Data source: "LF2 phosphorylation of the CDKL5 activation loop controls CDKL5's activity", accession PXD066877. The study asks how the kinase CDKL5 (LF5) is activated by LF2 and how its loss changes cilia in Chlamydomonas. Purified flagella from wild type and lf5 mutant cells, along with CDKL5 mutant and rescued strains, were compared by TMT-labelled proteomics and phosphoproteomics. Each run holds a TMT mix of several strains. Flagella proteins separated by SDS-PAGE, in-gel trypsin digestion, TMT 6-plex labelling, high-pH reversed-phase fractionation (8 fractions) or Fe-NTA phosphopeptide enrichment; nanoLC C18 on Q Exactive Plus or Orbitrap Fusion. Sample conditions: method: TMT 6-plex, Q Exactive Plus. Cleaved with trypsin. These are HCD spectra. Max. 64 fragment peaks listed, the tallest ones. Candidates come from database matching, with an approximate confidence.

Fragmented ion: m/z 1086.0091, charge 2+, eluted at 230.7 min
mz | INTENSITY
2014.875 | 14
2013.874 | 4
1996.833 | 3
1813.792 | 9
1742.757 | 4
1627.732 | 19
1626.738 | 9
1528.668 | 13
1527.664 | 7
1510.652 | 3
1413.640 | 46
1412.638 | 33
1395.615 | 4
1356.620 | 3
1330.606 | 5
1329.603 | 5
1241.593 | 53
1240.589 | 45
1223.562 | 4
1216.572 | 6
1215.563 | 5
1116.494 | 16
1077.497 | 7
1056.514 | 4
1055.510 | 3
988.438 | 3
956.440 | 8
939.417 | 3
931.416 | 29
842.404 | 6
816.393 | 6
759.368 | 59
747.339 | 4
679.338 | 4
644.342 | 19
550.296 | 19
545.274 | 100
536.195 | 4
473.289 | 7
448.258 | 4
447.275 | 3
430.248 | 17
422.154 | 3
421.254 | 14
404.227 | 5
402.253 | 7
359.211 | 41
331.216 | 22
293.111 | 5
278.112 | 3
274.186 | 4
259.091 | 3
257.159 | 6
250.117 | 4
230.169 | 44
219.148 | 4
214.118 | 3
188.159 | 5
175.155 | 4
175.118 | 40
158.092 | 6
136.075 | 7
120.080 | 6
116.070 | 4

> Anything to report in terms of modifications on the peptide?
Yes, modified as follows: a TMT 6/10/11-plex tag on the N-terminus.

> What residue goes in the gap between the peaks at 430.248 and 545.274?
Gap: 115.026 | Match: aspartate (D) | Residue mass: 115.027

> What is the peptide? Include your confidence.
(tmt)-EADVDGDGQVNYEEFVR
Confidence in the match: secure

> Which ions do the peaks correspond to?
545.27 -> b3, 759.37 -> b5, 1241.59 -> y10 isotope, 1413.64 -> y12 isotope, 1240.59 -> y10, 230.17 -> tag ion, 359.21 -> b1, 175.12 -> y1, 1412.64 -> y12, 931.42 -> b7, 331.22 -> a1, 644.34 -> b4, 550.30 -> y4, 430.25 -> b2, 1116.49 -> b9, 421.25 -> y3, 1528.67 -> y13 isotope, 1626.74 -> y14, 956.44 -> y7, 136.08 -> Imm-Y, 1077.50 -> prec-NH3++, 1527.66 -> y13, 402.25 -> a2, 120.08 -> Imm-F, 1216.57 -> b10 isotope, 842.40 -> y6, 816.39 -> b6, 257.16 -> y2-NH3, 158.09 -> y1-NH3, 404.23 -> y3-NH3, 1215.56 -> b10, 1330.61 -> b11 isotope, 1329.60 -> b11, 293.11 -> YE internal, 1056.51 -> y8 isotope, 274.19 -> y2, 1395.62 -> y12-NH3, 536.20 -> NYEE internal, 250.12 -> NY-CO internal, 1223.56 -> y10-NH3, 679.34 -> y5, 988.44 -> b8, 1055.51 -> y8, 259.09 -> EE internal, 939.42 -> y7-NH3, 214.12 -> VN internal, 278.11 -> NY internal, 422.15 -> YEE internal